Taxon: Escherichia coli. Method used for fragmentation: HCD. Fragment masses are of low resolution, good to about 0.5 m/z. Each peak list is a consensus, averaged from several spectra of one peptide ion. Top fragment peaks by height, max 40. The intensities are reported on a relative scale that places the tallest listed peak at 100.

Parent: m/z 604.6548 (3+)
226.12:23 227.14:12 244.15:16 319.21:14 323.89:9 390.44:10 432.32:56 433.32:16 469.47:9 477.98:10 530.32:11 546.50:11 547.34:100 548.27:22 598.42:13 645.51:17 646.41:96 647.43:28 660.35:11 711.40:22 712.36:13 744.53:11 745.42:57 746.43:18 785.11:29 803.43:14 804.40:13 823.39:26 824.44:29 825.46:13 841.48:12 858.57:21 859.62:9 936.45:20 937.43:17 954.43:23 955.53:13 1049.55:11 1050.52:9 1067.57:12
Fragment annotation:
* 319.21 = y3 +SGR
* 432.32 = y4 +L
* 547.34 = y5 +N(deam)
* 646.41 = y6 +V
* 323.89 = y6²⁺
* 745.42 = y7 +V
* 858.57 = y8 +L
* 785.11 = y14²⁺
* 244.15 = b2 +EN
* 954.43 = b8
* 477.98 = b8²⁺
* 1067.57 = b9 +L
* 530.32 = y5-NH3
* 226.12 = b2-H2O
* 823.39 = b7-H2O
* 824.44 = b7-NH3
* 936.45 = b8-H2O
* 1049.55 = b9-H2O
* 841.48 = b7 or y8-NH3
* 433.32 = y4 13C
* 548.27 = y5 13C
* 647.43 = y6 13C
* 746.43 = y7 13C
* 825.46 = b7-NH3 13C
* 859.62 = y8 13C
* 955.53 = b8 13C
* 1050.52 = b9-H2O 13C
Ranked matches:
  ENPDKEQLLVVN(deam)LSGR 99%
Modified residues: deamidation on N12
Matched intensity: 80%
Taxon: Escherichia coli
Order not shown by the fragments: E1-N2, P3-L8, S14-R16